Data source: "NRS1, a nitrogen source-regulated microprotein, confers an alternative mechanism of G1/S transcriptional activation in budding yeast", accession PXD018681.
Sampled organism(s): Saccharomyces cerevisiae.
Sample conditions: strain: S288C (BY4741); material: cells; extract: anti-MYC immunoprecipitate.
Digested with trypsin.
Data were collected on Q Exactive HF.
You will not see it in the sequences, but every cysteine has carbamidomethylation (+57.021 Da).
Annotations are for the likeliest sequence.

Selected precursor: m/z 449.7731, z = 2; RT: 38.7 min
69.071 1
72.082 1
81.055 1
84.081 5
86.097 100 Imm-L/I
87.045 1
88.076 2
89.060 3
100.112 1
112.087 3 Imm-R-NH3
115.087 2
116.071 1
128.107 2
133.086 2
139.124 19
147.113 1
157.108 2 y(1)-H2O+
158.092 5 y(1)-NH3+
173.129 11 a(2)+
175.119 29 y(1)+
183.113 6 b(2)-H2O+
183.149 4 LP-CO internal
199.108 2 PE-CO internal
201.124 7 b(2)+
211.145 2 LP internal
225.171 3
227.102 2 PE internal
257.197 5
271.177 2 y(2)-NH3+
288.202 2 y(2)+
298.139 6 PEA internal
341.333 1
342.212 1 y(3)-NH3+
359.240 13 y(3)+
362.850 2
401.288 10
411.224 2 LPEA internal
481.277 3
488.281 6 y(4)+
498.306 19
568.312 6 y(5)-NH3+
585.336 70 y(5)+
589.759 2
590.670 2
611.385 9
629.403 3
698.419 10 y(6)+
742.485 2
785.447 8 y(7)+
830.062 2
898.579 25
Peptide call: ISLPEALR [99%]
Explained intensity: 70%; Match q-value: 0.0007; Protein match: F-actin capping regulator BSP1 (BSP1, Q06604); Taxon: Saccharomyces cerevisiae